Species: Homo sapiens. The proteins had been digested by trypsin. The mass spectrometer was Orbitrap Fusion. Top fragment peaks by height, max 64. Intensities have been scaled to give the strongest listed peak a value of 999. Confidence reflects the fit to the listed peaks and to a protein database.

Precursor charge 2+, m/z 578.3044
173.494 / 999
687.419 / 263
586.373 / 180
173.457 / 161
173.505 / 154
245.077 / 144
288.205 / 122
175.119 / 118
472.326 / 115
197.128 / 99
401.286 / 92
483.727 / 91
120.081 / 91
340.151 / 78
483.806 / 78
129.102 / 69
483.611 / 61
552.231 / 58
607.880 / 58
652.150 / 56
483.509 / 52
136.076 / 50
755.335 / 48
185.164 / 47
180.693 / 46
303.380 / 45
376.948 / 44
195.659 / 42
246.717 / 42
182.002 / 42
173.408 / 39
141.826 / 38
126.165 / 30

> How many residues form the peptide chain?
Length: 10 residues.

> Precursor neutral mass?
1154.594 Da, which is the difference m/z − 1.00728 multiplied by 2.

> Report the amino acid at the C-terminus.
Arginine, i.e. R.

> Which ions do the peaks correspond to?
y(1) +R = 175.119, y(2) +L = 288.205, y(3) +L = 401.286, y(4) +A = 472.326, y(5) +N = 586.373, y(6) +T = 687.419, b(3) +[Gln->pyro-Glu]-QLD = 340.151, b(7) = 755.335, b(5)-H2O = 552.231, a(2) = 197.128

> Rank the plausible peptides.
{"[Gln->pyro-Glu]-QLDETNALLR": "99%"}

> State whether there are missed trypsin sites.
No site was missed.

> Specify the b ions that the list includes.
b3 and b7.

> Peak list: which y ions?
y1, y2, y3, y4, y5 and y6.

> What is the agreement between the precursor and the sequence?
The calculated value is m/z 578.3039, and the resulting error is +0.9 ppm.